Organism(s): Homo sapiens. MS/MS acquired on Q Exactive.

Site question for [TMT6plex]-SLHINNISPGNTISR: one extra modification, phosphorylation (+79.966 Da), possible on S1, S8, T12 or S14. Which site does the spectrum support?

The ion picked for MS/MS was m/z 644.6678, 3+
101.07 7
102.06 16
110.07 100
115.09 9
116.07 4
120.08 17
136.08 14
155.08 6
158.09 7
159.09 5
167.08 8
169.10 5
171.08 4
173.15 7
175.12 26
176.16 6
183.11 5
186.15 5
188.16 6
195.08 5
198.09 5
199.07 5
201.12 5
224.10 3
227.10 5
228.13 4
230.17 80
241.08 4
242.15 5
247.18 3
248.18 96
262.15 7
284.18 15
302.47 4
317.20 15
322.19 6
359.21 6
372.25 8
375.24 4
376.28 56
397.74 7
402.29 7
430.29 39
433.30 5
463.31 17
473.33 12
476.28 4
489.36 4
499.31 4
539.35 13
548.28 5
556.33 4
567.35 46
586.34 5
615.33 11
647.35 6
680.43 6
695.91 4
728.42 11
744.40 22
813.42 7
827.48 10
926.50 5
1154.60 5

The modification is assigned to S8: [TMT6plex]-SLHINNIS[Phospho]PGNTISR. The assignment to S8 agrees with y4 at 476.28, y6 at 647.35 and y7 at 744.40, while the assignment to T12 does not. Localization to S8 is in line with y2 at 262.15, y6 at 647.35 and y7 at 744.40; localization to S14 is not. Ion evidence (b3 2+ at 284.18, b2 at 430.29 and b3 at 567.35) fits S8, not S1.

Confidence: 99%
Annotation: H immonium 110.07, whole tag 230.17, b3 567.35, b2 430.29, y1 175.12, y7 744.40, b3 2+ 284.18, b1 317.20, a3 539.35, y2 262.15, a2 402.29, y1-NH3 158.09, b5 2+ 397.74, y8-H3PO4 813.42, y6 647.35, b4 680.43, y9-H3PO4 926.50, y11-H3PO4 1154.60, y3 375.24, y4 476.28